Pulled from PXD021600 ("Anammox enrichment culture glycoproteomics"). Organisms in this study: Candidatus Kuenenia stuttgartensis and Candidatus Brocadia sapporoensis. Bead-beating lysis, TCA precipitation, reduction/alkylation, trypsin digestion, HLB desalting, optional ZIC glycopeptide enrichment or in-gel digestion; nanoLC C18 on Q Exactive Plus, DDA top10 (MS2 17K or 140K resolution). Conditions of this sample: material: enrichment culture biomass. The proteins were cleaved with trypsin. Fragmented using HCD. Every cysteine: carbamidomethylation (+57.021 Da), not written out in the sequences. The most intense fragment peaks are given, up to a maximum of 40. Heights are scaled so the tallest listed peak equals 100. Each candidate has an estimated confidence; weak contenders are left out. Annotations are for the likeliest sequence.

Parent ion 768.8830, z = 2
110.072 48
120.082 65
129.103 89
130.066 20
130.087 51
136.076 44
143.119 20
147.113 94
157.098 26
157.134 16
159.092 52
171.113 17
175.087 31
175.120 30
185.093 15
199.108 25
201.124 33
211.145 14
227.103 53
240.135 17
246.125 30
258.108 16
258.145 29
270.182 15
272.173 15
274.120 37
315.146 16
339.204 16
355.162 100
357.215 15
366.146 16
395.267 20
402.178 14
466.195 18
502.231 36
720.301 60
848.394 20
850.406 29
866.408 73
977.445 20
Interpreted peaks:
147.113 y1
866.408 y6
157.098 b2
270.182 b3
357.215 b4
130.087 y1-NH3
848.394 y6-H2O
977.445 y7-NH3
339.204 b4-H2O
129.103 a2
240.135 internal-GIS-H2O
258.145 internal-GIS
355.162 internal-QPE
402.178 internal-SWQ
502.231 internal-PEQF
720.301 internal-PEQFW(diox)
120.082 Imm-F
159.092 Imm-W
Putative peptide: VGISWQPEQFW(diox)K [doubtful]
Neutral mass: 1535.751 Da